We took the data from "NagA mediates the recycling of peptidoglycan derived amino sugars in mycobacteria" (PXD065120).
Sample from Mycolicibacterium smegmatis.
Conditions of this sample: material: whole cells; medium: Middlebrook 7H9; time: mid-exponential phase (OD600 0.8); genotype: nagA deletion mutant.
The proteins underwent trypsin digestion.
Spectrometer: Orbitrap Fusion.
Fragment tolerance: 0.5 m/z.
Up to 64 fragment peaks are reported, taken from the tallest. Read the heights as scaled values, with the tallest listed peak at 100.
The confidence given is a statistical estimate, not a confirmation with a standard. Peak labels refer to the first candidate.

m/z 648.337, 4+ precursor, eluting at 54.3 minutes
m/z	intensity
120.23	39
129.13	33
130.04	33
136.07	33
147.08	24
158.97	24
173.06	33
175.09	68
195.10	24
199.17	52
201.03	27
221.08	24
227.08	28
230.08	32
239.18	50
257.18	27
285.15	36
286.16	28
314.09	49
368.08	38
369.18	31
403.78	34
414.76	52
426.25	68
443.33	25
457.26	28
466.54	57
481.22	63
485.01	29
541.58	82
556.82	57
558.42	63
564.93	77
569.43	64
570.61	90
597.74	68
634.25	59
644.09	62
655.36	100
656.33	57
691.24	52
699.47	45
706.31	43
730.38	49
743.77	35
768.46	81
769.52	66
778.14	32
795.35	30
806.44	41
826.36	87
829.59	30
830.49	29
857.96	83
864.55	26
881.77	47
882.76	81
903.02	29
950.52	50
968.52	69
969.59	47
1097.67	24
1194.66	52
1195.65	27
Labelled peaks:
- 655.36: y6
- 768.46: y7
- 968.52: y9
- 597.74: y11++
- 426.25: y4
- 175.09: y1
- 569.43: y15+++
- 481.22: b4
- 644.09: parent-H2O++++
- 634.25: y17+++
- 556.82: b10++
- 466.54: b12+++
- 414.76: b7++
- 1194.66: y11
- 950.52: y17++
- 239.18: b2
- 969.59: y9 13C
- 806.44: b22+++
- 368.08: b3
- 369.18: y3
- 795.35: y14-NH3++ or y14-H2O++
- 485.01: y9++
- 903.02: b16-H2O++
- 1195.65: y11 13C
- 864.55: y8-NH3
- 443.33: b8++
- 221.08: b2-H2O
- 1097.67: y10
Best hit: HTELPIHGVQFHPESILTQGGHR
ID confidence: very strong
PTMs: none | Chemical formula: C115H176N36O33 | Matched intensity: 46% | Taxon: Mycolicibacterium smegmatis | Observed mass: 2589.319 Da | Residues the ladder does not order: H1-T2, P5-I6, V9-Q10, F11-H12, S15-I16, T18-Q19, G21-H22